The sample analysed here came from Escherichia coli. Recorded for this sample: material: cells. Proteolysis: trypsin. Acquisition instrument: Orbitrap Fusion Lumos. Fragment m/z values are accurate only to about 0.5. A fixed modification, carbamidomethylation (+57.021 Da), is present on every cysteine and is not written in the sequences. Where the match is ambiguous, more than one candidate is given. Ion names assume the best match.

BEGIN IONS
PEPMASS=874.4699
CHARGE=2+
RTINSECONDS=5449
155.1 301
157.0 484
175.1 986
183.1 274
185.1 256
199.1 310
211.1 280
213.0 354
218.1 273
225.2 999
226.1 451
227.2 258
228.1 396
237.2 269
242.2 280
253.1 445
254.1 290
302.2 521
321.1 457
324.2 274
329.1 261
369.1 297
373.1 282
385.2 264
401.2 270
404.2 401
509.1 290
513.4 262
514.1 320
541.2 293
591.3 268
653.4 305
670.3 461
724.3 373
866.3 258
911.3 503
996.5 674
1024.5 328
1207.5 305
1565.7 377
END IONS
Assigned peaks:
- y1, 175.1
- y6, 724.3
- y10, 1207.5
- b5, 541.2
- b6, 670.3
- b8, 911.3
- b9, 1024.5
- y1-H2O, 157.0
- y2-NH3, 321.1
- y4-NH3, 509.1
- b2-NH3, 253.1
- b3-NH3, 324.2
- a2, 242.2
- precursor-NH3²⁺, 866.3
Peptide candidates: {"RLAAEELQLPTSTYR": "90%"}
Modifications: none | Matched intensity: 38% | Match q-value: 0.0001 | Order not fixed by the main ion series: R1-E5, L7-Q8, P10-Y14